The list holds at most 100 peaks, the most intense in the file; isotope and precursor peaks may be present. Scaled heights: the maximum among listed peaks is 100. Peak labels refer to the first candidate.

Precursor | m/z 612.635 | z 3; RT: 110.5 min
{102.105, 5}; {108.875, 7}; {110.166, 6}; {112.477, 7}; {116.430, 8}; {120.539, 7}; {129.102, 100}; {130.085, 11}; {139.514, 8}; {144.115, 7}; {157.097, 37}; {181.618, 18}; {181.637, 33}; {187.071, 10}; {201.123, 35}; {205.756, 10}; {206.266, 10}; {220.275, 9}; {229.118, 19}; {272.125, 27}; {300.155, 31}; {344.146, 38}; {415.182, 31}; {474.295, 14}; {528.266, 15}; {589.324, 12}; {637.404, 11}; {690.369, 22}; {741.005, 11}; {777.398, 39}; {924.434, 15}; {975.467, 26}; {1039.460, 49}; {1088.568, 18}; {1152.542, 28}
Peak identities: y4 474.30, y5 589.32, y6 690.37, y7 777.40, y8 924.43, y9 1039.46, y10 1152.54, b2 157.10, b3 272.13, y1-NH3 130.09, y9-CH4SO 975.47, a2 129.10, internal DA 187.07, internal DL-CO 201.12, internal DL 229.12, internal LDA 300.16, internal DLD 344.15, internal DLDA 415.18
Sequence: GVDLDALLDM[+15.9949]STDDLVK, probability 0.99
Modified residues: oxidation on M10
Calculated monoisotopic mass: 1834.8870 Da
Matched intensity: 74%
Cleavages seen: 9 of 16
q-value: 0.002
Neutral mass: 1834.883 Da
Order not fixed by the main ion series: G1-V2, L4-L7, D14-K17

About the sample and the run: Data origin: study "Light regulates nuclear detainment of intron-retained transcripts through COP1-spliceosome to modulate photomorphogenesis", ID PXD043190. Sample organism: Arabidopsis thaliana. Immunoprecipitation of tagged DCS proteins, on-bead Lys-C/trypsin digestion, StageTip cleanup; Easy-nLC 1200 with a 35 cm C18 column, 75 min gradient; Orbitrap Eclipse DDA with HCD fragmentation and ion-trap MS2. The sample: genotype: DCS3 overexpression (HA tag); treatment: immunoprecipitation bait DCS3 (HA tag). The digestion used trypsin. Fragmentation technique: HCD.